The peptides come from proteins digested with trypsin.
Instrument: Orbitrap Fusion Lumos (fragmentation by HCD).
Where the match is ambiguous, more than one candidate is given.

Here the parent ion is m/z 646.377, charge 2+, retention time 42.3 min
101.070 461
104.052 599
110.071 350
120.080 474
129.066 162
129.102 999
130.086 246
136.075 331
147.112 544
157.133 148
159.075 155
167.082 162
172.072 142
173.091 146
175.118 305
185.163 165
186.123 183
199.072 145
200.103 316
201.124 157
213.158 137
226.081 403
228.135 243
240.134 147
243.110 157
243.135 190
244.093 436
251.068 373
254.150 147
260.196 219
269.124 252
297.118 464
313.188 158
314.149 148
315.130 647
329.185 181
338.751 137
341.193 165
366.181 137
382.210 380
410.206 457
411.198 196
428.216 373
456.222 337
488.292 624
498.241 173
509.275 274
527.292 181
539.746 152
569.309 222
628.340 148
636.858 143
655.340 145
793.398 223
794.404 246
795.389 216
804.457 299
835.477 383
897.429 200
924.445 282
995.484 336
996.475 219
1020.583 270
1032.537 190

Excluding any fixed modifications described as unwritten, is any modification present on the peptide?
Modifications to report: none.

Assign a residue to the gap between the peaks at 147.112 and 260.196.
Between the peaks lies a gap of 113.084, matching leucine or isoleucine (L/I), for which the residue mass is 113.084.

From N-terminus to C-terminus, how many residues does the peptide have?
It has 12 residues.

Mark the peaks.
147.112 [y1 +K]; 260.196 [y2 +L]; 488.292 [y4 +PM]; 835.477 [y7 +FTV]; 1020.583 [y9 +GK]; 159.075 [b2 +GT]; 329.185 [b4 +LG]; 804.457 [b8]; 1032.537 [b10 +PM]; 129.102 [y1-H2O]; 130.086 [y1-NH3]; 254.150 [b3-H2O]; 104.052 [immonium M]; 120.080 [immonium F]

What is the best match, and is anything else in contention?
GTLGKFTVPMLK (0.99)

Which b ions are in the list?
b2, b4, b8 and b10.

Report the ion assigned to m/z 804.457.
Peak at m/z 804.457, assigned b8: the first 8 residues (GTLGKFTV), charge 1+.

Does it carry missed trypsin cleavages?
1, after K5.